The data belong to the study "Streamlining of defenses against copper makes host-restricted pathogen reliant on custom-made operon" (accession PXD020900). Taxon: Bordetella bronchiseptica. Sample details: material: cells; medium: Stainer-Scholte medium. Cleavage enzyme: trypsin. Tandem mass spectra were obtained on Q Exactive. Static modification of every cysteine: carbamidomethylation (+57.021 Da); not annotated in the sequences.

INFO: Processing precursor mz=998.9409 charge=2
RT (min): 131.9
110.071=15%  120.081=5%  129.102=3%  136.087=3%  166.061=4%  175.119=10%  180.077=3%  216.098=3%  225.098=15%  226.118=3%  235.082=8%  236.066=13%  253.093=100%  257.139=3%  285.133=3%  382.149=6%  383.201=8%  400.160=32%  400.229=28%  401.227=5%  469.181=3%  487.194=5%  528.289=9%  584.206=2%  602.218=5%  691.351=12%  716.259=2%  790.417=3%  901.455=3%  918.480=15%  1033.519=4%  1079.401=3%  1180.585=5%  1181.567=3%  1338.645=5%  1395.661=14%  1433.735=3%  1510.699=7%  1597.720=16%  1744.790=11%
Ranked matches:
1) DHFSDGGTFDQVYQPQR (very strong)
Mods: none
Chemical formula: C87H121N25O30
Theoretical neutral mass: 1995.8711 Da
Share of listed intensity explained: 90%
Backbone bonds with an ion: 13 of 16
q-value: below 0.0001
Order not fixed by the main ion series: D1-H2, F9-D10, P15-Q16
Fragment annotation: y1 at 175.119 | y3 at 400.229 | y4 at 528.289 | y5 at 691.351 | y6 at 790.417 | y7 at 918.480 | y9 at 1180.585 | y11 at 1338.645 | y12 at 1395.661 | y13 at 1510.699 | y14 at 1597.720 | y15 at 1744.790 | b2 at 253.093 | b3 at 400.160 | b4 at 487.194 | b5 at 602.218 | b7 at 716.259 | b10 at 1079.401 | y3-NH3 at 383.201 | y7-NH3 at 901.455 | b2-H2O at 235.082 | b3-H2O at 382.149 | b4-H2O at 469.181 | b5-H2O at 584.206 | a2 at 225.098 | internal GGT at 216.098 | internal QP at 226.118 | internal HF-CO at 257.139 | internal HF at 285.133 | imm(H) at 110.071 | imm(F) at 120.081